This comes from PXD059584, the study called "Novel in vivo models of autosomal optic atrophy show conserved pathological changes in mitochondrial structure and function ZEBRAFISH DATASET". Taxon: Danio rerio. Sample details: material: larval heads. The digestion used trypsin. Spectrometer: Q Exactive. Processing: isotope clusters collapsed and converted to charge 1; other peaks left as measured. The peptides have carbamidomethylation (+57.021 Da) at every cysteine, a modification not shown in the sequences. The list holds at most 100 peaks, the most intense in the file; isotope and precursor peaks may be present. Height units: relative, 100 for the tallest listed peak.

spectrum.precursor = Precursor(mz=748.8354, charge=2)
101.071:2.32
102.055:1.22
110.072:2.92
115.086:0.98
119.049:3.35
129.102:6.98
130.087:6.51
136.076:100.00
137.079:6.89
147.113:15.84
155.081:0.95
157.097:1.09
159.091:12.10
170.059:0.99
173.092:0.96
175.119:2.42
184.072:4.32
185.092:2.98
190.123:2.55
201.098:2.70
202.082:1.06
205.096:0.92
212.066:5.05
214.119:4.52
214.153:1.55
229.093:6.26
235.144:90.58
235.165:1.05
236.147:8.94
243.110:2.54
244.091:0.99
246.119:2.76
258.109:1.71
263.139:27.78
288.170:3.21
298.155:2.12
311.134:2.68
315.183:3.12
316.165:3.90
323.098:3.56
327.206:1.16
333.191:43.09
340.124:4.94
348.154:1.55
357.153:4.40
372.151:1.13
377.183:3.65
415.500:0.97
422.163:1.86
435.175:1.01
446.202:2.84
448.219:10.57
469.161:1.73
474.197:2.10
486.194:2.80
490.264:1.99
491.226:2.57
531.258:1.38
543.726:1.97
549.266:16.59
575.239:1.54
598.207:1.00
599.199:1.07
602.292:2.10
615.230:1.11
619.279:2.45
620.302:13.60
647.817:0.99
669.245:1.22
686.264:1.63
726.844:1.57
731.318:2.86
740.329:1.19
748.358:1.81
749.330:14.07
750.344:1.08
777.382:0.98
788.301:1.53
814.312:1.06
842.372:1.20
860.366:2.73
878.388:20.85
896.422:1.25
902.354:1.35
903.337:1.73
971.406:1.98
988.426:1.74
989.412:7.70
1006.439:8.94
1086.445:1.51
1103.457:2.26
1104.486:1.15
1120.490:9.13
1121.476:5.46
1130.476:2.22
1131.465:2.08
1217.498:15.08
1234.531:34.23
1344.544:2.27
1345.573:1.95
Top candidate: YVNNQEEATDWK
Estimated confidence: near certain
Theoretical neutral mass: 1495.6579 Da | Share of listed intensity explained: 80% | Protein's organism: Danio rerio | Measured neutral mass: 1495.656 Da
Interpreted peaks:
m/z 101.071: imm. Q
m/z 102.055: imm. E
m/z 129.102: y1-H2O
m/z 130.087: y1-NH3
m/z 136.076: imm. Y
m/z 137.079: imm. Y M+1
m/z 147.113: y1
m/z 155.081: internal AT-H2O
m/z 159.091: imm. W
m/z 173.092: internal AT
m/z 201.098: internal NN-CO
m/z 214.119: internal VN
m/z 229.093: internal NN
m/z 235.144: a2
m/z 236.147: a2 M+1
m/z 243.110: internal NQ
m/z 258.109: internal QE
m/z 263.139: b2
m/z 315.183: y2-H2O
m/z 316.165: y2-NH3
m/z 333.191: y2
m/z 357.153: internal NNQ
m/z 372.151: internal NQE
m/z 377.183: b3
m/z 448.219: y3
m/z 474.197: b4-NH3
m/z 486.194: internal NNQE
m/z 491.226: b4
m/z 531.258: y4-H2O
m/z 549.266: y4
m/z 602.292: y5-H2O
m/z 619.279: b5
m/z 620.302: y5
m/z 740.329: p-NH3^2+
m/z 878.388: y7
m/z 989.412: y8-NH3
m/z 1006.439: y8
m/z 1103.457: y9-NH3
m/z 1120.490: y9
m/z 1217.498: y10-NH3
m/z 1234.531: y10